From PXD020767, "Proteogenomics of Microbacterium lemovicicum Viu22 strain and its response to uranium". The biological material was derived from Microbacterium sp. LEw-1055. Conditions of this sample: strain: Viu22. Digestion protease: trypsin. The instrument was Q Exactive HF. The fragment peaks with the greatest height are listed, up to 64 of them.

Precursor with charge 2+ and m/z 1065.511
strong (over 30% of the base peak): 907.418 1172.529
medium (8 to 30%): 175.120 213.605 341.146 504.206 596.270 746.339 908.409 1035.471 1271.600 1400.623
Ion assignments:
- y1 +R, 175.12
- y4 +EYE, 596.27
- y7 +PVD, 907.42
- y8 +Q, 1035.47
- y9 +H, 1172.53
- y10 +V, 1271.60
- y11 +E, 1400.62
- int PGGE, 341.15
- int PGGEY, 504.21
Plausible peptides:
- LPGGEYIEVHQPVDEYER (fairly high)
Calculated mass: 2129.0065 Da
Intensity explained: 84%
Bond coverage: 7 of 17
Neutral mass: 2129.007 Da
Order taken from the database: L1-I7, P12-D14, E15-E17